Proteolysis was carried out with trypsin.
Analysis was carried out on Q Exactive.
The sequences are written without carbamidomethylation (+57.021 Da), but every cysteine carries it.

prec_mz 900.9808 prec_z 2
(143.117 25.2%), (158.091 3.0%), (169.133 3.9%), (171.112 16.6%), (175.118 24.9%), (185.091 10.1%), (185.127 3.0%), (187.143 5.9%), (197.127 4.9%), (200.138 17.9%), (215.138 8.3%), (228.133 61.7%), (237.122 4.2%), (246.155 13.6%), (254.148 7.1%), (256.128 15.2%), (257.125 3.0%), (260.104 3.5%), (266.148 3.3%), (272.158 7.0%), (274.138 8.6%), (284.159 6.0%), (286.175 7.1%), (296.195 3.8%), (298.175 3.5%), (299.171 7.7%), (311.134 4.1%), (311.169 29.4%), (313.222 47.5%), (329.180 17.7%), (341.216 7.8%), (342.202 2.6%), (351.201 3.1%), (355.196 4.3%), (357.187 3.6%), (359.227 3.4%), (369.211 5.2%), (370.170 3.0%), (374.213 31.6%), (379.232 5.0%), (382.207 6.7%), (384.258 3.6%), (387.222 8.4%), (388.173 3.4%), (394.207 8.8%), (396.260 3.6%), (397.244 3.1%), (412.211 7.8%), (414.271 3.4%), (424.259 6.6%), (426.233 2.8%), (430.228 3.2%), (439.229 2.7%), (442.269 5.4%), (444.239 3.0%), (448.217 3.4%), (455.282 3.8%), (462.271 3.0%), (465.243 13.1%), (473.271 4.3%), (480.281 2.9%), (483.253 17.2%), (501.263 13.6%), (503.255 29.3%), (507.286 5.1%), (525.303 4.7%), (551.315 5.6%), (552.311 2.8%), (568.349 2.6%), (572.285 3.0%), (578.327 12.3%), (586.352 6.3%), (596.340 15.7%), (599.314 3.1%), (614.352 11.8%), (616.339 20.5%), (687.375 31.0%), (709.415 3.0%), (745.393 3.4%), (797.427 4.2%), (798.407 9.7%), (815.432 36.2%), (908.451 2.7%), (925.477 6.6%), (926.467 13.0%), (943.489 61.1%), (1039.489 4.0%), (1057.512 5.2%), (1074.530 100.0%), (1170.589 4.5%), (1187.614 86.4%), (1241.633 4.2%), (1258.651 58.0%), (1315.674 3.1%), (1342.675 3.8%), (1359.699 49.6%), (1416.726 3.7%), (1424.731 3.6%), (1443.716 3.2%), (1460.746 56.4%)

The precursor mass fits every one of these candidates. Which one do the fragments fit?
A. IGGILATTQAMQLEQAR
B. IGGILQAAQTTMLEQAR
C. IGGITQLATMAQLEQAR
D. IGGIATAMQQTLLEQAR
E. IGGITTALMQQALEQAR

E (IGGITTALMQQALEQAR).

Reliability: confident
Matched peaks: 1074.530 y9; 1187.614 y10; 228.133 b3; 943.489 y8; 1258.651 y11; 1460.746 y13; 1359.699 y12; 313.222 a4; 815.432 y7; 374.213 y3; 687.375 y6; 503.255 y4; 143.117 a2; 175.118 y1; 616.339 y5; 200.138 a3; 329.180 internal GGIT; 171.112 b2; 596.340 b7-18; 256.128 internal TTA-18; 246.155 y2; 926.467 y8-17; 614.352 b7; 798.407 y7-17; 274.138 internal TTA; 387.222 internal ITTA; 215.138 internal IT; 341.216 b4; 254.148 internal GIT-18; 286.175 internal TAL; 272.158 internal GIT; 925.477 y8-18; 586.352 a7; 187.143 internal IT-28; 442.269 b5; 1057.512 y9-17; 197.127 internal IT-18; 525.303 b6-18; 1170.589 y10-17; 1241.633 y11-17; 797.427 y7-18; 1342.675 y12-17; 357.187 y3-17; 260.104 internal MQ; 414.271 a5; 1443.716 y13-17; 599.314 y5-17; 158.091 y1-17; 257.125 internal QQ; 709.415 b8-18; 185.127 internal AL